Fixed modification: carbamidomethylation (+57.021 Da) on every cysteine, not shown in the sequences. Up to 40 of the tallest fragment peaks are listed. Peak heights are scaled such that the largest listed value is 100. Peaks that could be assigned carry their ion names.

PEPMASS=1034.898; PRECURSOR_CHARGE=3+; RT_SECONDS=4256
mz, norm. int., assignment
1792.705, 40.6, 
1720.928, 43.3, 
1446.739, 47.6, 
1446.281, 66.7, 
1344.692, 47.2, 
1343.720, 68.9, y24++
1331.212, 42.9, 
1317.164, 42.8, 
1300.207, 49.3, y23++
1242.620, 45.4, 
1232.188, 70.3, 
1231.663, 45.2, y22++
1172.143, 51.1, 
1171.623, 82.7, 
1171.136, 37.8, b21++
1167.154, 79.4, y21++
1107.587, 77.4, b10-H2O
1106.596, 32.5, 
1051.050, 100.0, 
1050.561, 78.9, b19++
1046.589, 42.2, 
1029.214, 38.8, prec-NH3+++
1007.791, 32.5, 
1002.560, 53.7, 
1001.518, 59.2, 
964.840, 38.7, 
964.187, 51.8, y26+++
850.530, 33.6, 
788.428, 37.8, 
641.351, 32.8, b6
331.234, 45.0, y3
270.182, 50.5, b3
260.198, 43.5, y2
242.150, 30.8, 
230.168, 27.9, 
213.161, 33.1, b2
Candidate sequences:
1. VLGFSHEEIISMLRMVSAVLQFGNIALK | 90%
Modified residues: none
Calculated monoisotopic mass: 3101.6770 Da
Share of listed intensity explained: 41%
Bond coverage: 10 of 27
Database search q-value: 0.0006
Source protein: Myosin-14 (MYH14, Q7Z406)
Organism: Homo sapiens
Order not shown by the fragments: V1-L2, E8-V19, L20-Q21, F22-I25, L27-K28

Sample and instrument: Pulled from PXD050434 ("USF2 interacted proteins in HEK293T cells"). Sampled organism(s): Homo sapiens. Recorded for this sample: strain: HEK293T; material: cells; genotype: overexpression of GFP-USF2; treatment: GFP-Trap pull-down (bait GFP-USF2); extract: GFP-Trap eluate. Proteolysis was carried out with trypsin. Instrument and fragmentation method: Orbitrap Exploris 240, HCD.